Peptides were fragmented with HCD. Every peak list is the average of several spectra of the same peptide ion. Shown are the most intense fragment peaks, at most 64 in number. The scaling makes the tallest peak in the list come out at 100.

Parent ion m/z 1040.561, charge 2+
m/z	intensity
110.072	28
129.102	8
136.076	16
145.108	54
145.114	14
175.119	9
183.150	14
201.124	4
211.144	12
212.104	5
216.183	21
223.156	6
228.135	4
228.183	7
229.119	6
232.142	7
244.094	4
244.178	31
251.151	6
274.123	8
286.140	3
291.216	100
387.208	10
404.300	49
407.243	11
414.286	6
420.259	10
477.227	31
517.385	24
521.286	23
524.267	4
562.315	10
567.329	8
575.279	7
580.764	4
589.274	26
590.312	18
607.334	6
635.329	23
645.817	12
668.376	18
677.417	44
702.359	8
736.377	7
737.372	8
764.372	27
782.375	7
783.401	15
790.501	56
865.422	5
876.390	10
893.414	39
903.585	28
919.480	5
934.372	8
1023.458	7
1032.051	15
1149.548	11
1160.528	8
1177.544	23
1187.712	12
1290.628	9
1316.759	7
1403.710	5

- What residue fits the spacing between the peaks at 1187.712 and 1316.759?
  gap=129.047; residue=glutamate (E); residue mass=129.043

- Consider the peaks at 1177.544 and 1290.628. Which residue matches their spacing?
  They sit 113.084 apart, and that matches leucine or isoleucine (L/I) (residue mass 113.084).

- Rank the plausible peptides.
  [+144.1021]-VYNNEEFHILC[+57.0215]LLK[+144.1021] - 0.99

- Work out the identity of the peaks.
  110.072: immonium H; 136.076: immonium Y; 145.108: cleaved tag; 216.183: a(1)+; 223.156: internal-HI-CO; 244.094: internal-NE; 244.178: b(1)+; 251.151: internal-HI; 274.123: internal-LC[+57.0215]; 291.216: y(1)+; 387.208: internal-ILC[+57.0215]; 404.300: y(2)+; 407.243: b(2)+; 517.385: y(3)+; 521.286: b(3)+; 524.267: internal-HILC[+57.0215]; 580.764: b(8)-NH3++; 589.274: b(8)++; 607.334: a(4)+; 635.329: b(4)+; 645.817: b(9)++; 677.417: y(4)+; 702.359: b(10)++; 736.377: a(5)+; 764.372: b(5)+; 782.375: b(11)++; 790.501: y(5)+; 865.422: a(6)+; 876.390: b(6)-NH3+; 893.414: b(6)+; 903.585: y(6)+; 1023.458: b(7)-NH3+; 1032.051: precursor-NH3++; 1149.548: a(8)+; 1177.544: b(8)+; 1187.712: y(8)+; 1290.628: b(9)+; 1316.759: y(9)+; 1403.710: b(10)+

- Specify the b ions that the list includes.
  b1, b2, b3, b4, b5, b6, b8, b9, b10 and b11.

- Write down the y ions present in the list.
  y1, y2, y3, y4, y5, y6, y8 and y9.

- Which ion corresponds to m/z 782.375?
  Peak m/z 782.375 -> b(11)++: the first 11 residues (VYNNEEFHILC), charge 2+.